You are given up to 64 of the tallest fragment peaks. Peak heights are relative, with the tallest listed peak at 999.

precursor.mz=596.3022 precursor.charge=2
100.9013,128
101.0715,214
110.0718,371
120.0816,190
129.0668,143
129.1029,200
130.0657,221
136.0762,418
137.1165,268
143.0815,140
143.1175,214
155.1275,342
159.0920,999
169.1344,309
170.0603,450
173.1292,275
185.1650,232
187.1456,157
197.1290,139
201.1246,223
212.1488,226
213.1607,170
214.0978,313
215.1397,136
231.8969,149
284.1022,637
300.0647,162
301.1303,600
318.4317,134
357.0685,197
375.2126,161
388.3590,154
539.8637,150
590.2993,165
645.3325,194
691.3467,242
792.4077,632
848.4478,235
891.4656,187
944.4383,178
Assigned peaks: 155.13 -> y1 +K[+8.0142], 212.15 -> y2 +G, 375.21 -> y3 +Y, 590.30 -> y5 +TN, 691.35 -> y6 +T, 792.41 -> y7 +T, 891.47 -> y8 +V, 301.13 -> b2 +WN, 137.12 -> y1-H2O, 284.10 -> b2-NH3, 173.13 -> VT-CO internal, 201.12 -> VT internal, 136.08 -> imm(Y), 159.09 -> imm(W)
Peptide call: WNVTTTNYGK[+8.0142], secure, 99%
Elemental formula: C47[13C]6H78N12[15N]2O17
Monoisotopic mass: 1190.5811 Da
Cleavages seen: 7 of 9
Protein: E3 ubiquitin-protein ligase RNF123 (RNF123, Q5XPI4)
Protein positions: 181-190

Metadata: Species: Homo sapiens. Proteins were subjected to digestion with trypsin. These are HCD spectra acquired on Q Exactive.